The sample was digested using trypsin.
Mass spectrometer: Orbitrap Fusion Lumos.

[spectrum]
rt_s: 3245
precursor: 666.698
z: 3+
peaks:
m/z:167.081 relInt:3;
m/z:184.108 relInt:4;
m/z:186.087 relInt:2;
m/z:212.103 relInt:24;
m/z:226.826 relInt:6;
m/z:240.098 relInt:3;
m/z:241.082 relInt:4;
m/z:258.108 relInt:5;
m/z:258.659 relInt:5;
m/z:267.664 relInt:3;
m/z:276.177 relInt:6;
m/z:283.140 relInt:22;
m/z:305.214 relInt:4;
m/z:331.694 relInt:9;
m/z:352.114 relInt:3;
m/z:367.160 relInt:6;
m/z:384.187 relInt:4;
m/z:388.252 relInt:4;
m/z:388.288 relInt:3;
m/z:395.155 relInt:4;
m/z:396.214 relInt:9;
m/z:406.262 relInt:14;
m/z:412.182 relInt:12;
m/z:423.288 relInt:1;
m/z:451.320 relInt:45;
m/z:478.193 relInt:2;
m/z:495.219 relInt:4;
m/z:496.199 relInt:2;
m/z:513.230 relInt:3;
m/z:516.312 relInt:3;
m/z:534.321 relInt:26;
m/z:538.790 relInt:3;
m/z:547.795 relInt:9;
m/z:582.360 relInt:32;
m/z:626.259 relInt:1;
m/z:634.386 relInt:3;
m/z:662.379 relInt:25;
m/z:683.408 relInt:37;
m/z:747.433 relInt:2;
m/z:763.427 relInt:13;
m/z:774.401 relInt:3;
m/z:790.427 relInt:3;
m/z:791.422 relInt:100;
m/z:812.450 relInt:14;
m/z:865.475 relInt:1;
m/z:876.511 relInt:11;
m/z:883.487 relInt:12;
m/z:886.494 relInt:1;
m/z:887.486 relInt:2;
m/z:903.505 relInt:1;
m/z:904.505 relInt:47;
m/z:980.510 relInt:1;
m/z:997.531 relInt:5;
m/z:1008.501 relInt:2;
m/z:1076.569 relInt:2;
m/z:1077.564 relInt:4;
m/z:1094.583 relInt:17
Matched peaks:
| m/z | ion |
|---|---|
| 451.320 | y1 +K(+304.21) |
| 582.360 | y2 +M |
| 683.408 | y3 +T |
| 812.450 | y4 +E |
| 883.487 | y5 +A |
| 997.531 | y6 +N |
| 1094.583 | y7 +P |
| 547.795 | y7 2+ |
| 406.262 | b1 +(+304.21)-T |
| 534.321 | b2 +Q |
| 662.379 | b3 +Q |
| 791.422 | b4 +E |
| 904.505 | b5 +I |
| 865.475 | y5-H2O |
| 980.510 | y6-NH3 |
| 1076.569 | y7-H2O |
| 1077.564 | y7-NH3 |
| 538.790 | y7-H2O 2+ |
| 516.312 | b2-H2O |
| 774.401 | b4-NH3 |
| 886.494 | b5-H2O |
| 887.486 | b5-NH3 |
| 634.386 | a3 |
| 763.427 | a4 |
| 876.511 | a5 |
| 184.108 | PN-CO internal |
| 186.087 | NA internal |
| 212.103 | PN internal |
| 240.098 | QE-H2O internal |
| 258.108 | QE internal |
| 283.140 | PNA internal |
| 412.182 | PNAE internal |
| 513.230 | PNAET internal |
| 305.214 | tag ion |
Candidates, best first: {"(+304.21)-TQQEIPNAETMK(+304.21)": "99%"}
Modified residues: a TMTpro tag on the N-terminus and a TMTpro tag on K12 | Chemical formula: C73[13C]14H146N18[15N]4O28S | Calculated mass: 1997.0749 Da | Share of listed intensity explained: 86% | Cleavages seen: 11 of 11 | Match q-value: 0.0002 | Neutral mass: 1997.072 Da | Order taken from the database: none